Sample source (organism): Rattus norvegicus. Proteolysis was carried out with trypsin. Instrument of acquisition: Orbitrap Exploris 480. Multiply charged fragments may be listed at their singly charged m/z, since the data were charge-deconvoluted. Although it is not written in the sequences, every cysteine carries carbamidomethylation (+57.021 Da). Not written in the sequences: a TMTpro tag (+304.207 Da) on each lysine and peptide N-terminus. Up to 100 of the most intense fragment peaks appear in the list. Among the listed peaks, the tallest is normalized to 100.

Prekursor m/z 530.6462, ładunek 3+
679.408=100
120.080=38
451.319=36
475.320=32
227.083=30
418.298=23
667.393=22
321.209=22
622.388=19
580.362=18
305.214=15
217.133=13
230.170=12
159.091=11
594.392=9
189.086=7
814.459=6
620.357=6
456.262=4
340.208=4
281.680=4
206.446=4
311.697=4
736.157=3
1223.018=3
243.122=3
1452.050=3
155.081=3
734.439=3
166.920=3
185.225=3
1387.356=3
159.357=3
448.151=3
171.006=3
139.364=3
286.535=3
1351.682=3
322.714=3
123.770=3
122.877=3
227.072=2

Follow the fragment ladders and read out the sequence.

The precursor's neutral mass is 1588.917 Da, given m/z 530.6462 and charge 3+.

y ladder, starting at 19.018 for water plus a proton, read from the C-terminus:
y1 451.319: +432.301 = K(+304.21)
y2 580.362: +129.043 = E
y3 667.393: +87.031 = S
y4 814.459: +147.066 = F
Subtract the last y ion from the whole peptide (MH+): 775.47 = a gap, not read here

b ions read from the N-terminal end; the starting point is a proton (1.007):
b1 418.298: +417.291 = L/I with the terminal +304.21
b2 475.320: +57.022 = G
b3 622.388: +147.068 = F
b4 679.408: +57.020 = G

Given the precursor mass, the b ion at 679.408 and the y ion at 814.459 break bonds that are 97.06 apart: P

Peptide match IGFGPFSEK; calc. mass 1588.911 Da. The ladders do not distinguish L from I.

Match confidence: 99%
Fragment assignments: imm F 120.080, GP internal 155.081, y_2-H2O++ 281.680, intact tag 305.214, b_1+ 418.298, y_1+ 451.319, y_5++ 456.262, b_2+ 475.320, y_2+ 580.362, a_3+ 594.392, b_3+ 622.388, y_3+ 667.393, b_4+ 679.408, y_4+ 814.459